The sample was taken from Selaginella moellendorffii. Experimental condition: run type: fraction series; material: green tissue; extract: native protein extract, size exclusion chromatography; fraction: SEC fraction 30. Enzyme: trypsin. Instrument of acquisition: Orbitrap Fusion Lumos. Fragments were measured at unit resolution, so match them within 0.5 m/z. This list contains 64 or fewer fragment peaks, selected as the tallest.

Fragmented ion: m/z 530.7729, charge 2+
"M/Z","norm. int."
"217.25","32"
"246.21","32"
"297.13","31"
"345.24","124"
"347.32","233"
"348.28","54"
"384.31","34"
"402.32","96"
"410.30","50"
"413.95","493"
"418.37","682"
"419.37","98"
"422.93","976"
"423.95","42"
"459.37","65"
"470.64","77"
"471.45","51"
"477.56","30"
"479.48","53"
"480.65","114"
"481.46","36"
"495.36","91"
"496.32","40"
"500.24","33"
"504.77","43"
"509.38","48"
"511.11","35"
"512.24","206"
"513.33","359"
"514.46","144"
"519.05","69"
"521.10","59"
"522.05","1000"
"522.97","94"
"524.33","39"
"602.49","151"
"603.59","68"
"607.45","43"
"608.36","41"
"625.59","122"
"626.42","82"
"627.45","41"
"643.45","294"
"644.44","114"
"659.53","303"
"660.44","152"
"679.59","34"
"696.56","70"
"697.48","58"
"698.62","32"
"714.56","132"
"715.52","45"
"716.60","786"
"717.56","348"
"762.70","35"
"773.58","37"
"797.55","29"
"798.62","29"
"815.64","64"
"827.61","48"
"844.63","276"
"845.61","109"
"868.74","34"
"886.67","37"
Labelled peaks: 217.25 [b2] | 246.21 [y2] | 345.24 [b3] | 347.32 [y3] | 384.31 [b4-18] | 402.32 [b4] | 418.37 [y4] | 419.37 [y4 13C] | 422.93 [y9^2+] | 459.37 [b5] | 480.65 [y10^2+] | 512.24 [b6-18] | 513.33 [b6-17] | 522.05 [p-18^2+] | 602.49 [y6] | 603.59 [y6 13C] | 643.45 [b7] | 644.44 [b7 13C] | 659.53 [y7] | 660.44 [y7 13C] | 696.56 [b8-18] | 714.56 [b8] | 715.52 [b8 13C] | 716.60 [y8] | 717.56 [y8 13C] | 797.55 [b9-18] | 815.64 [b9] | 827.61 [y9-17] | 844.63 [y9] | 845.61 [y9 13C] | 886.67 [b10]
Best match: TDQGGAIATAR (prob. 0.99)
Mods: none | Molecular formula: C42H73N15O17 | Calculated monoisotopic mass: 1059.5309 Da | Precursor mass error: +0.3 ppm | Matched intensity: 76% | Observed mass: 1059.531 Da | Stretches of unproven order: A6-I7